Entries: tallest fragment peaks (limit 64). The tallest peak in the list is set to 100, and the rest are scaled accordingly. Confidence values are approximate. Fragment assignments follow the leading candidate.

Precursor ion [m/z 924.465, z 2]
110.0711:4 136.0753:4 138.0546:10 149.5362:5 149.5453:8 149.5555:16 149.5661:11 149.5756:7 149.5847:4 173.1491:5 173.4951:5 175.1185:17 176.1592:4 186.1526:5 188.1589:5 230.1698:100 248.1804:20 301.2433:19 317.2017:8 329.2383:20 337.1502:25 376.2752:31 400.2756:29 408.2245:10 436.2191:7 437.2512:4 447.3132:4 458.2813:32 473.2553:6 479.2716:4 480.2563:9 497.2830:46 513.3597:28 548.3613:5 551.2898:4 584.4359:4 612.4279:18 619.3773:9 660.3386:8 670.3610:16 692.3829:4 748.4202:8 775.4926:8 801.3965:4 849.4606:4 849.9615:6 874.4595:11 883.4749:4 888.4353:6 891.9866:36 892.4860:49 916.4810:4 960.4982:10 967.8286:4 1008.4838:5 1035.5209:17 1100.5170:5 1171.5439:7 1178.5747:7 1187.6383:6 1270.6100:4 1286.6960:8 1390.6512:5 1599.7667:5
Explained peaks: 230.17 intact tag; 376.28 y1; 458.28 b1; 619.38 y3; 670.36 b3; 748.42 y4; 801.40 b4; 888.44 b5; 960.50 y6; 1100.52 b7; 1178.57 y8; 1390.65 y10
Top hit: [TMT6plex]-K[Succinyl]PDMSPDEGWK[TMT6plex]
Posterior probability: 90%
Mods: a TMT 6/10/11-plex tag on the N-terminus, succinylation on K1 and a TMT 6/10/11-plex tag on K11 | Elemental formula: C76[13C]8H128N16[15N]2O26S | Share of listed intensity explained: 29% | Backbone bonds with an ion: 7 of 10 | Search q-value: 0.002 | Neutral mass: 1846.915 Da

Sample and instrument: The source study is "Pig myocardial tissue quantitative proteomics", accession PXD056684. In terms of species, the sample is from Sus scrofa domesticus. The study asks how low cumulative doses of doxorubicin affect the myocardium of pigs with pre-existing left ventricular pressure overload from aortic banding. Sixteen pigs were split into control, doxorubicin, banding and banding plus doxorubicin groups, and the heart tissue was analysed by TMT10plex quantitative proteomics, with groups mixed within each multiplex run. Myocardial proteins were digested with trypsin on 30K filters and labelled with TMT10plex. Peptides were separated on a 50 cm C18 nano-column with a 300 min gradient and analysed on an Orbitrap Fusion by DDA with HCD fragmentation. The sample: strain: Large White; material: myocardial tissue. The peptides result from digestion with trypsin. Fragment spectra were generated by HCD and measured on Orbitrap Fusion.